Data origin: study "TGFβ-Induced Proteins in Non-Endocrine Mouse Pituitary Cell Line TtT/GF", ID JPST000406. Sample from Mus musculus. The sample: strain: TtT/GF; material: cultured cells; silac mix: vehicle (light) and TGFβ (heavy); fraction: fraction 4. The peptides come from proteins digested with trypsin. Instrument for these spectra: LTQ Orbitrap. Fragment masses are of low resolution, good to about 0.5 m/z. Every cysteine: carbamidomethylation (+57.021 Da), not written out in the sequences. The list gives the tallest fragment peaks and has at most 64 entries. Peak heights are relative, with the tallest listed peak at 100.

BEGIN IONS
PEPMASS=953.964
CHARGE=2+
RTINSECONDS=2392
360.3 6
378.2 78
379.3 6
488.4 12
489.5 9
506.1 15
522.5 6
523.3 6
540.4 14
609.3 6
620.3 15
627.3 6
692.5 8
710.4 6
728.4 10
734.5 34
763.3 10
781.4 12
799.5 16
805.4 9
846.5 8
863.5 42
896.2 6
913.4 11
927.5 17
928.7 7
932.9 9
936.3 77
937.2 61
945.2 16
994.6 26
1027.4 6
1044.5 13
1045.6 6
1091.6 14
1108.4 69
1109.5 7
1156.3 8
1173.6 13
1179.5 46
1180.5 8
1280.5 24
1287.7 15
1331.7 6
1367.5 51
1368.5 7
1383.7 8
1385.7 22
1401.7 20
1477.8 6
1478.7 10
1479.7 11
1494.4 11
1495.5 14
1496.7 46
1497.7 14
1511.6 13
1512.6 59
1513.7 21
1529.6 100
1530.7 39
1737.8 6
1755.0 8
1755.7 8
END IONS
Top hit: SPLIESTANMENNQPQK[+6.0201]
Reliability: 99%
Modified residues: a heavy SILAC label on K17 | Chemical formula: C72[13C]6H129N23O30S | Calculated monoisotopic mass: 1905.9198 Da | Explained intensity: 78% | Backbone bonds with an ion: 13 of 16 | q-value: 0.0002 | Protein: Protein phosphatase 1 regulatory subunit 12A (Ppp1r12a, Q9DBR7) | Location: 299-315 | Organism: Mus musculus | Observed mass: 1905.913 Da | Residues the ladder does not order: S1-L3, P15-Q16
Labelled peaks:
ion	m/z
y3	378.2
y4	506.1
y5	620.3
y6	734.5
y7	863.5
y8	994.6
y9	1108.4
y10	1179.5
y11	1280.5
y12	1367.5
y13	1496.7
y14(2+)	805.4
b5	540.4
b6	627.3
b7	728.4
b8	799.5
b9	913.4
b10	1044.5
b11	1173.6
b12	1287.7
b13	1401.7
b14	1529.6
b16	1755.0
y3-H2O	360.3
y4-H2O	488.4
y7-NH3	846.5
y9-NH3	1091.6
y13-H2O	1478.7
y13-NH3	1479.7
b5-H2O	522.5
b5-NH3	523.3
b6-H2O	609.3
b7-H2O	710.4
b8-H2O	781.4
b10-NH3	1027.4
b13-H2O	1383.7
b14-H2O	1511.6
b14-NH3	1512.6
b16-NH3	1737.8
parent-H2O(2+)	945.2
y3 isotope	379.3
b10 isotope	1045.6
y9 isotope	1109.5
y10 isotope	1180.5
y12 isotope	1368.5
y13 isotope	1497.7
b14-NH3 isotope	1513.7
b14 isotope	1530.7